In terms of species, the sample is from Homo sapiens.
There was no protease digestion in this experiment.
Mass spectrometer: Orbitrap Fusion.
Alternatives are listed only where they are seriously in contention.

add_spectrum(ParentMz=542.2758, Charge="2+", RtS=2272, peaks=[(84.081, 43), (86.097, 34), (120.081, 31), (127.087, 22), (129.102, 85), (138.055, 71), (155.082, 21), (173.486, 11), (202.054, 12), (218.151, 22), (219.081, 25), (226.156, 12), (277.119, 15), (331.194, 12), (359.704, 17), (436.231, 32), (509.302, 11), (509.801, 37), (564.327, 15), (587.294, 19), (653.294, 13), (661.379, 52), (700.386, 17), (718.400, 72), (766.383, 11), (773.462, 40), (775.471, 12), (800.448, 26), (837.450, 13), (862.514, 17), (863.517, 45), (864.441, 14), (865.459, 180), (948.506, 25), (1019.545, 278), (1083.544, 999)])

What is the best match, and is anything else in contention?
AM[Oxidation]FGPKGFGR (prob. 99%)

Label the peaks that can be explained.
1083.544: parent, 718.400: y7, 661.379: y6, 84.081: K-NH3 immonium, 436.231: y4, 120.081: F immonium, 948.506: y9-CH4SO, 219.081: b2, 155.082: b2-CH4SO, 359.704: y7++, 564.327: y5, 331.194: y6++

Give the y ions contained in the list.
y4, y5, y6 and y7.

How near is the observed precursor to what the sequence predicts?
Theoretical m/z = 542.2738, thus error = +3.6 ppm.